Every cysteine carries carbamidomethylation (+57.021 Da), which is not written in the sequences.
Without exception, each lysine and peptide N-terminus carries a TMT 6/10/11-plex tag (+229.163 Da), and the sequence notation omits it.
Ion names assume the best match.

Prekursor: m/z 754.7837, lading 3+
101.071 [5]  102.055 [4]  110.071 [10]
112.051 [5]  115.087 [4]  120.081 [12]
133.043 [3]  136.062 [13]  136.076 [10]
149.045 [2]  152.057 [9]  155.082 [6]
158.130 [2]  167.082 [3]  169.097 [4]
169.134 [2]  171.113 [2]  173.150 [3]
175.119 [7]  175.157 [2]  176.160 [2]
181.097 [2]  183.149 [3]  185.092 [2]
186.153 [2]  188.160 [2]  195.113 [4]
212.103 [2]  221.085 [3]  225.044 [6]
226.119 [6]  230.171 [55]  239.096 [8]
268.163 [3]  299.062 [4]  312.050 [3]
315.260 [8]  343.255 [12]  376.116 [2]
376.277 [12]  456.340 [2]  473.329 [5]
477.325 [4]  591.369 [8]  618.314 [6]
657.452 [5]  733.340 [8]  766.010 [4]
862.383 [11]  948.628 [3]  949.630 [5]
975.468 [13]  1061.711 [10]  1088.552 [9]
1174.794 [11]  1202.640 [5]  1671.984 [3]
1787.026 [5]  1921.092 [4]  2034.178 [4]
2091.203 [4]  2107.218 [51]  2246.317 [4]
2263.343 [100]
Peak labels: y1 at 376.277; y2 at 477.325; y3 at 591.369; y4 at 948.628; y5 at 1061.711; y6 at 1174.794; b1 at 343.255; b3 at 618.314; b4 at 733.340; b5 at 862.383; b6 at 975.468; b7 at 1088.552; b10 at 1671.984; a1 at 315.260; E immonium at 102.055; C(cam) immonium at 133.043; intact tag at 230.171
ID: ICDDELILIKNTK
Confidence: almost certain, 99%
Theoretical neutral mass: 2261.3273 Da | Share of listed intensity explained: 34% | Bonds covered: 11 of 12 | Protein: T-complex protein 1 subunit alpha (TCP1, P17987) | Protein positions: 356-368 | Taxon: Homo sapiens | Measured neutral mass: 2261.329 Da

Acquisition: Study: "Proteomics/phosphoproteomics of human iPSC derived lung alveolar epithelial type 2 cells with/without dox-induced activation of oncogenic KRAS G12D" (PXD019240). The sample was obtained from Homo sapiens. Conditions of this sample: strain: iPSC line with NKX2-1 GFP and SFTPC tdTomato reporters; material: iPSC-derived alveolar epithelial type 2 cells; genotype: doxycycline-inducible KRAS G12D in AAVS1; extract: phosphopeptide enrichment; tmt mix: doxycycline vs vehicle. Proteins were digested with trypsin. The instrument in this experiment was Q Exactive HF-X. Fragment m/z values are singly charged equivalents where a charge could be assigned, and as recorded otherwise.